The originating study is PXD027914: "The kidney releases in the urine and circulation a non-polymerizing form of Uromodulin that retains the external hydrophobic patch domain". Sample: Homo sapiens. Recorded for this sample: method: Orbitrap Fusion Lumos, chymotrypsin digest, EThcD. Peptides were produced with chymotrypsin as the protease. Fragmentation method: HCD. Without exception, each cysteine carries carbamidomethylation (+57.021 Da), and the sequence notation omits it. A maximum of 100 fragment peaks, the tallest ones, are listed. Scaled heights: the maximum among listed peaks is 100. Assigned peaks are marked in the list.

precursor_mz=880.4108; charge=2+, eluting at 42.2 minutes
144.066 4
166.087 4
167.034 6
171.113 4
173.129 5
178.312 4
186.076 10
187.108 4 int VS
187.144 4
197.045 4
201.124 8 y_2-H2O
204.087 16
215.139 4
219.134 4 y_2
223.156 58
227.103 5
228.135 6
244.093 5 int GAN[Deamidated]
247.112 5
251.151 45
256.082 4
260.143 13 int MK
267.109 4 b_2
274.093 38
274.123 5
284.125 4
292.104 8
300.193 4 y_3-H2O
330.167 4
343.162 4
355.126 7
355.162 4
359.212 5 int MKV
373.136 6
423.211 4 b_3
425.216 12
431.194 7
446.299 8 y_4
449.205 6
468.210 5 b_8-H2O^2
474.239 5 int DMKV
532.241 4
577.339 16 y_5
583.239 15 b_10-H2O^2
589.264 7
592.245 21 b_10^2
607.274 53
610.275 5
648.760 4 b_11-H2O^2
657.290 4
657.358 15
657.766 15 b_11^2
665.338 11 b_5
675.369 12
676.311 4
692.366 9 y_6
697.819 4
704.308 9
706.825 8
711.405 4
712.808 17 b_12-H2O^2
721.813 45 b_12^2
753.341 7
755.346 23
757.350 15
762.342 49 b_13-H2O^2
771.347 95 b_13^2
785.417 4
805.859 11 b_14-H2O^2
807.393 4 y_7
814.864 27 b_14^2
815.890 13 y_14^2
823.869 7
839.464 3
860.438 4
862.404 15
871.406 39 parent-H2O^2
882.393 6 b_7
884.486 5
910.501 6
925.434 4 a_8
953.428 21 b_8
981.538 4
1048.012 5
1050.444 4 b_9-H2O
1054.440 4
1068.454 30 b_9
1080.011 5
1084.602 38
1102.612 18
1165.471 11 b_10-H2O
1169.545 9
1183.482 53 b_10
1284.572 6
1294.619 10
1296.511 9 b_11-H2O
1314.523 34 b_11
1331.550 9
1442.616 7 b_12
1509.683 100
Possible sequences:
1) EHRLECGAN[Deamidated]DMKVSL 0.99
Error: +2.4 ppm
Matched intensity: 47%
Backbone bonds with an ion: 12 of 14
Source protein: Uromodulin (UMOD, P07911)
Residues: 330-344
Precursor neutral mass: 1758.807 Da
Order not fixed by the main ion series: L4-E5, C6-G7